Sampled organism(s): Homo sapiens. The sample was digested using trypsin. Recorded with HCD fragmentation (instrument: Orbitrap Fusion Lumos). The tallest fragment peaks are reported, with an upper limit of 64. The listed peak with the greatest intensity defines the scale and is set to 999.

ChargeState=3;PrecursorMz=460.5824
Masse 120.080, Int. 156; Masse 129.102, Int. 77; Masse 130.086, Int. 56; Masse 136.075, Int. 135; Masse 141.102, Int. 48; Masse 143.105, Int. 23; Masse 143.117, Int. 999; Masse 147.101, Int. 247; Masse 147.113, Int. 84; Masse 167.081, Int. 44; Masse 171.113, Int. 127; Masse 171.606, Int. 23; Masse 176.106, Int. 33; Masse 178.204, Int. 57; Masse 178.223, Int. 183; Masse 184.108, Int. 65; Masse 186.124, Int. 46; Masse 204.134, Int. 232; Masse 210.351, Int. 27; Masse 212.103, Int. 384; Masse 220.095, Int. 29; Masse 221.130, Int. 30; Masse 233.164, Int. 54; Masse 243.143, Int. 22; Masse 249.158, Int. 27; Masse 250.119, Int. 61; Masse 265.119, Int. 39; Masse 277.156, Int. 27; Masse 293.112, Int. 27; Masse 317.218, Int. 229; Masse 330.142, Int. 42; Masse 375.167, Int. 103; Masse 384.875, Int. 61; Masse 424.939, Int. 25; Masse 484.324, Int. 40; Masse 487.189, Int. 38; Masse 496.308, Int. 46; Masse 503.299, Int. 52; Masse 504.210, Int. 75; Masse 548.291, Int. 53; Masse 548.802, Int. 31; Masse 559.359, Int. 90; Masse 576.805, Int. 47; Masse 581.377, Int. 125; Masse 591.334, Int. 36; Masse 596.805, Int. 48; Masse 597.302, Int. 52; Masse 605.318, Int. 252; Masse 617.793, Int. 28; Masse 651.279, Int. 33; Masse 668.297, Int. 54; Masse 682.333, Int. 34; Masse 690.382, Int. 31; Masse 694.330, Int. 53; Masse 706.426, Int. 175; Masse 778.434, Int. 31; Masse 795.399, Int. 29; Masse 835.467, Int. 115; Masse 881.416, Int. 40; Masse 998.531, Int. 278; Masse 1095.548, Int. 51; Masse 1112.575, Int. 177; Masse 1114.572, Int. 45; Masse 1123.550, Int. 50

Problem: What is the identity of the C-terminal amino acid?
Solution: Lysine, K.

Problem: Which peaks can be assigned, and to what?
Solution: 147.113 -> y1; 204.134 -> y2; 317.218 -> y3; 559.359 -> y4; 706.426 -> y5; 835.467 -> y6; 998.531 -> y7; 1112.575 -> y8; 605.318 -> y9++; 171.113 -> b2; 129.102 -> y1-H2O; 130.086 -> y1-NH3; 186.124 -> y2-H2O; 1095.548 -> y8-NH3; 596.805 -> y9-NH3++; 143.117 -> a2; 184.108 -> PN-CO internal; 212.103 -> PN internal; 265.119 -> YE-CO internal; 293.112 -> YE internal; 375.167 -> PNY internal; 503.299 -> FK[+114.0429]L internal; 504.210 -> PNYE internal; 651.279 -> PNYEF internal; 120.080 -> immonium F; 136.075 -> immonium Y; 597.302 -> y9-NH3++ isotope

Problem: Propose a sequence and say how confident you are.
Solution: GIPNYEFK[+114.0429]LGK (confident)

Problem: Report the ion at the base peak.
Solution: What appears at m/z 143.117 is a2, namely the first 2 residues (GI), charge 1+, minus CO.

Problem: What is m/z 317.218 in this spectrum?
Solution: That peak, m/z 317.218, is y3: the last 3 residues (LGK), charge 1+.